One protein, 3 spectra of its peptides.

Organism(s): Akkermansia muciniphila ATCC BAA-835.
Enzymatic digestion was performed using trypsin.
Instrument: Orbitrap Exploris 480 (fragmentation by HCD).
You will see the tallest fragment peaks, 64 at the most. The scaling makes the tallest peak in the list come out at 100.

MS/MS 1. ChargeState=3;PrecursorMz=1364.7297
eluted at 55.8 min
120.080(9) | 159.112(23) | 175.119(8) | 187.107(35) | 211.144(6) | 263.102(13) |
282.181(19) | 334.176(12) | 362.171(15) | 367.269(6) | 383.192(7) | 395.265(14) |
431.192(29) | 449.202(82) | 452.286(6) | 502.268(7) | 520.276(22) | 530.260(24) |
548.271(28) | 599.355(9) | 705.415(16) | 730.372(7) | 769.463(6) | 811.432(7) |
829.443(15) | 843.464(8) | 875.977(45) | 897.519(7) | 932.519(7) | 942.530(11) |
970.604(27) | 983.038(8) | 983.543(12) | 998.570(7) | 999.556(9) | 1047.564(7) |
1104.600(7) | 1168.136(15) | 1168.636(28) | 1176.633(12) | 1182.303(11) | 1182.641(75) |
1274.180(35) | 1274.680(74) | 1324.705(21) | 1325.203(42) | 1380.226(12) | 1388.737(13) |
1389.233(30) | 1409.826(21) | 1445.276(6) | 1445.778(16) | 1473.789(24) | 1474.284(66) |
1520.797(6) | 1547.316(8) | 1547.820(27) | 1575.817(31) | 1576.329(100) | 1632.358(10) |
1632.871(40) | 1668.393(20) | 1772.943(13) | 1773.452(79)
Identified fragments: immonium F at 120.080; a(2) at 159.112; y(1) at 175.119; b(2) at 187.107; PL internal at 211.144; FD internal at 263.102; PLA internal at 282.181; b(3) at 334.176; VFD internal at 362.171; PLAL internal at 395.265; b(4)-H2O at 431.192; b(4) at 449.202; PLALG internal at 452.286; a(5) at 520.276; b(5)-H2O at 530.260; b(5) at 548.271; y(6)-NH3 at 599.355; y(14)²⁺ at 705.415; b(8)-H2O at 811.432; b(8) at 829.443; y(17)²⁺ at 875.977; y(18)²⁺ at 932.519; b(9) at 942.530; y(10) at 970.604; y(19)²⁺ at 983.038; y(19)²⁺ M+1 at 983.543; b(10) at 999.556; y(20)²⁺ at 1047.564; y(22)²⁺ at 1168.136; y(22)²⁺ M+1 at 1168.636; y(24)²⁺ at 1274.180; y(24)²⁺ M+1 at 1274.680; y(25)²⁺ at 1324.705; y(25)²⁺ M+1 at 1325.203; y(26)-NH3²⁺ at 1380.226; y(26)²⁺ at 1388.737; y(26)²⁺ M+1 at 1389.233; y(14) at 1409.826; y(27)²⁺ at 1445.276; y(27)²⁺ M+1 at 1445.778; y(28)²⁺ at 1473.789; y(28)²⁺ M+1 at 1474.284; y(29)²⁺ at 1547.316; y(29)²⁺ M+1 at 1547.820; y(30)²⁺ at 1575.817; y(30)²⁺ M+1 at 1576.329; y(31)²⁺ at 1632.358; y(34)²⁺ at 1772.943
Candidate: SVFDVPLALGFGLQTPDQLETLPEDARPDAAVLGSALLR
Match confidence: high, 99%

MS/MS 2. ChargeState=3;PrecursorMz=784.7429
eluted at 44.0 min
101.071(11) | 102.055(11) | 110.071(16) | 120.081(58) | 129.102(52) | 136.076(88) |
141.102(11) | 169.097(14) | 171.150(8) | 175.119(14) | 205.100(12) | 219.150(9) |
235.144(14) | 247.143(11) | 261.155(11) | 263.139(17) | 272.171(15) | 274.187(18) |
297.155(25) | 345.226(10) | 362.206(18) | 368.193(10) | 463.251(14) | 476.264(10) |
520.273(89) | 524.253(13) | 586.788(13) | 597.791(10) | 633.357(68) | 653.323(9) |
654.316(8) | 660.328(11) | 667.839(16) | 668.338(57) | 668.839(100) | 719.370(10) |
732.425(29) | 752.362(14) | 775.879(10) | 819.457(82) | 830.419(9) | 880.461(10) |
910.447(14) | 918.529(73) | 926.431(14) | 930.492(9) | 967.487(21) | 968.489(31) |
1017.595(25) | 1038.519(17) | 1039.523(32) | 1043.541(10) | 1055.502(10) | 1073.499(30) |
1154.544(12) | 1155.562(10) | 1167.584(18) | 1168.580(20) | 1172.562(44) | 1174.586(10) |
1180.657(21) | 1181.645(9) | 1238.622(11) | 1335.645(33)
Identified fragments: a(1) at 102.055; immonium F at 120.081; y(1)-H2O at 129.102; immonium Y at 136.076; FV-CO internal at 219.150; VY-CO internal at 235.144; FV internal at 247.143; y(3) at 261.155; VY internal at 263.139; y(4) at 362.206; y(5) at 463.251; y(6) at 520.273; b(10)²⁺ at 586.788; y(7) at 633.357; y(8) at 732.425; y(9) at 819.457; y(10) at 918.529; b(8) at 926.431; y(11) at 1017.595; b(9) at 1073.499; b(10)-H2O at 1154.544; b(10) at 1172.562; y(12) at 1180.657
Candidate: EYKPYTSGFVYVVSVLGTTGGK
Match confidence: high, 99%

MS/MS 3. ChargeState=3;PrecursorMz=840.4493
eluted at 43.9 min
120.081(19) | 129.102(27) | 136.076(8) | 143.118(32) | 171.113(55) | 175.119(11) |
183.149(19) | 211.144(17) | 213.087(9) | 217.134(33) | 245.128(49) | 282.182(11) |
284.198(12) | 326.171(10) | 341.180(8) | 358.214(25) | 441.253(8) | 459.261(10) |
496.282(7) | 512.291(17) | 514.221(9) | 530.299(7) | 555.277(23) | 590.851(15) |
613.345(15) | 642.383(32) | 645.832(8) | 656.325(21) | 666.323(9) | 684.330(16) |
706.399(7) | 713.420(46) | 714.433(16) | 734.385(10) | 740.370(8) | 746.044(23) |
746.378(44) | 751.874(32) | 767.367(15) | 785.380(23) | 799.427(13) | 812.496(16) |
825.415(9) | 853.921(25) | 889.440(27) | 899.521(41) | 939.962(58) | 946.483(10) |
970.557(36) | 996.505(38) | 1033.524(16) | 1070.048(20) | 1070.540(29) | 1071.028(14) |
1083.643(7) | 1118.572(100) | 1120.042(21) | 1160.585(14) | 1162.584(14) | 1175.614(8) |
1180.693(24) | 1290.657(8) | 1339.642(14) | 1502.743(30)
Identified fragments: immonium F at 120.081; a(2) at 143.118; b(2) at 171.113; y(1) at 175.119; IP-CO internal at 183.149; IP internal at 211.144; PD internal at 213.087; y(2)-NH3 at 245.128; b(3) at 284.198; y(3)-NH3 at 358.214; PFIT internal at 459.261; y(4) at 512.291; PFITA internal at 530.299; y(5) at 613.345; y(10)²⁺ at 645.832; y(19)³⁺ at 746.044; y(19)³⁺ M+1 at 746.378; y(12)²⁺ at 751.874; y(6) at 799.427; y(13)²⁺ at 825.415; y(14)²⁺ at 853.921; y(15)²⁺ at 889.440; y(16)²⁺ at 939.962; y(7) at 946.483; y(17)²⁺ at 996.505; y(8) at 1033.524; y(18)²⁺ at 1070.048; y(19)²⁺ at 1118.572; y(9) at 1162.584; y(10) at 1290.657; y(12) at 1502.743
Candidate: AVIPFITAGFPDKESFWTHLSR
Match confidence: fairly high, 90%
Another precursor seems to contribute: AGQDAAGLTPAASLDPLASVAPDLVAK, 3+, precursor 840.45. Ions: y(6) at 642.383; b(8) at 684.330; y(7) at 713.420; b(9) at 785.380; y(8) at 812.496; y(9) at 899.521; y(10) at 970.557; y(11) at 1083.643; y(12) at 1180.693

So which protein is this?
Tryptophan synthase alpha chain (trpA, B2ULH0).

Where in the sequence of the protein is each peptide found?
AVIPFITAGFPDKESFWTHLSR (23-44), EYKPYTSGFVYVVSVLGTTGGK (169-190), SVFDVPLALGFGLQTPDQLETLPEDARPDAAVLGSALLR (206-244).

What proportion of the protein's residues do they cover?
Sequence coverage: 83/262 residues, 32%.